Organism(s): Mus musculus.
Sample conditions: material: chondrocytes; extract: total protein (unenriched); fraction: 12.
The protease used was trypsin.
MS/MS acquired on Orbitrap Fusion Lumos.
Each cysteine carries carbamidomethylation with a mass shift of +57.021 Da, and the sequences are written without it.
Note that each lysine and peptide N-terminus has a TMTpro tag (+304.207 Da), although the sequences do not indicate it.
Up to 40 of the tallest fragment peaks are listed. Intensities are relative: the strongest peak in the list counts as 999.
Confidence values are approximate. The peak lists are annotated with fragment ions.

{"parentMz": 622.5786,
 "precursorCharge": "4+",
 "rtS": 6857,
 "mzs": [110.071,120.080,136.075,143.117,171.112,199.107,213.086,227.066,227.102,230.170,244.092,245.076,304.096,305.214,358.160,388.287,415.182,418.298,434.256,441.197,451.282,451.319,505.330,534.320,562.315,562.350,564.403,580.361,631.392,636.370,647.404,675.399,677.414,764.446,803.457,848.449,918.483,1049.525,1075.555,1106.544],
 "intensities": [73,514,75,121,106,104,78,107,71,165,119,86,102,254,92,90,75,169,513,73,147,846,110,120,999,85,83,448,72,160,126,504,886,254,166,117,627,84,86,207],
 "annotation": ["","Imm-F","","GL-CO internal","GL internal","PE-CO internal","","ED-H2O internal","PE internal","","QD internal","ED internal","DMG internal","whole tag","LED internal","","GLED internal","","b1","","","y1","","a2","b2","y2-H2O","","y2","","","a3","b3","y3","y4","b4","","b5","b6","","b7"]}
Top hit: EQLQDMGLEDLFSPEK
Match probability: 0.99
Elemental formula: C97[13C]14H177N21[15N]4O36S
Monoisotopic mass: 2486.2860 Da
Bond coverage: 11 of 15
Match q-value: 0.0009
Precursor neutral mass: 2486.285 Da
Residues whose order the peaks leave open: L8-F12